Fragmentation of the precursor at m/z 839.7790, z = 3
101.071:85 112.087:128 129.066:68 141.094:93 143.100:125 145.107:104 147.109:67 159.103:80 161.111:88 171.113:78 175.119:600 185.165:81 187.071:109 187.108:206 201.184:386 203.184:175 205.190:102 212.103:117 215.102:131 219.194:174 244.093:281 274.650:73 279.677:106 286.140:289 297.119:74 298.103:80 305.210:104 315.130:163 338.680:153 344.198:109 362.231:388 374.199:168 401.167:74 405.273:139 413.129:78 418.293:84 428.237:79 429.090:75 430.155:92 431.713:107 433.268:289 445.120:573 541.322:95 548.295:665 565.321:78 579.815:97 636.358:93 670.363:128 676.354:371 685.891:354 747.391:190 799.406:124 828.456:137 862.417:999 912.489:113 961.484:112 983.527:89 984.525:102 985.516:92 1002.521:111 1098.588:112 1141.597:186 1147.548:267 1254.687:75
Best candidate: (itraq8)-GADQADVADVLGTALEELNRR
Estimated confidence: 99%
Calculated mass: 2516.3137 Da
Precursor error: +0.6 ppm
Matched intensity: 69%
Neutral mass: 2516.315 Da
Residues the ladder does not order: A8-D9, G12-E16, L18-R20
Identified fragments:
y1 175.119
y4^2+ 279.677
y5^2+ 344.198
y10^2+ 579.815
y11^2+ 636.358
y12^2+ 685.891
y15^2+ 828.456
y18^2+ 985.516
b1 362.231
b2 433.268
b3 548.295
b4 676.354
b5 747.391
b6 862.417
b7 961.484
b9 1147.548
y3-NH3 428.237
y4-NH3 541.322
y5-NH3 670.363
y6-NH3 799.406
y7-NH3 912.489
y8-NH3 983.527
y10-NH3 1141.597
y11-NH3 1254.687
a2 405.273
internal VA 171.113
internal AD 187.071
internal DV-CO 187.108
internal DV 215.102
internal DQ 244.093
internal ADV 286.140
internal ADQ 315.130
internal DVAD 401.167
internal DQAD 430.155
Imm-Q 101.071
Imm-R-NH3 112.087
tag ion 305.210
y8-NH3 isotope 984.525

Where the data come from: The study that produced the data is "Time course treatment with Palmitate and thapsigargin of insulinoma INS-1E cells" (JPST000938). Sampled organism(s): Rattus rattus. Enzyme: trypsin. Measured on LTQ Orbitrap Velos (HCD).